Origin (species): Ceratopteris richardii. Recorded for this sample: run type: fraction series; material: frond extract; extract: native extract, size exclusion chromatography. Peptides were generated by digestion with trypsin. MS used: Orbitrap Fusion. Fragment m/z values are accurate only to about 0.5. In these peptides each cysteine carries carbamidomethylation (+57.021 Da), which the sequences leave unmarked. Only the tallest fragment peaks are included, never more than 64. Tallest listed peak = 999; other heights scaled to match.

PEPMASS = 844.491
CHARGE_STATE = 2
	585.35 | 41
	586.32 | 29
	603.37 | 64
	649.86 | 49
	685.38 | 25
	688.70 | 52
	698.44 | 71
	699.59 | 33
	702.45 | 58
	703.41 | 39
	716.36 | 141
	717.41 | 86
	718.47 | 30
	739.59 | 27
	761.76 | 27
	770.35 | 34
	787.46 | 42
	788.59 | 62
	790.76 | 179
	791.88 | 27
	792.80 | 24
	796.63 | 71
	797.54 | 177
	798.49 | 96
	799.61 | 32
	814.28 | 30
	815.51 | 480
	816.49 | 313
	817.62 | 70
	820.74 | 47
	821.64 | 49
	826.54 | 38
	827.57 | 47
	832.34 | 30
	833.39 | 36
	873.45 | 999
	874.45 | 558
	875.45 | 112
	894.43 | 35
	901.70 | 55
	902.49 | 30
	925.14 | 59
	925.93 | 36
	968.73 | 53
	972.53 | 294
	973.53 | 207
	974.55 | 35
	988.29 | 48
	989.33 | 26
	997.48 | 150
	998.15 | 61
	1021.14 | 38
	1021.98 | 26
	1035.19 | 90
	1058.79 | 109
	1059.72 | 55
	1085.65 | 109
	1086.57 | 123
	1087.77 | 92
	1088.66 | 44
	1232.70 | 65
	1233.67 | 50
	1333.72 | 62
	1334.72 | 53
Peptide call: GALITFLVPQTTLSAR, strong, 90%
Elemental formula: C77H130N20O22
Calculated mass: 1686.9669 Da
Share of listed intensity explained: 62%
Bond coverage: 5 of 15
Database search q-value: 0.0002
Observed mass: 1686.967 Da
Stretches of unproven order: G1-I4, P9-R16
Interpreted peaks: {"873.45": "y8", "972.53": "y9", "1085.65": "y10", "1232.70": "y11", "1333.72": "y12", "603.37": "b6", "716.36": "b7", "815.51": "b8", "585.35": "b6-H2O", "698.44": "b7-H2O", "797.54": "b8-H2O", "787.46": "a8", "699.59": "b7-H2O isotope", "717.41": "b7 isotope", "798.49": "b8-H2O isotope", "816.49": "b8 isotope", "874.45": "y8 isotope", "973.53": "y9 isotope", "1233.67": "y11 isotope", "1334.72": "y12 isotope"}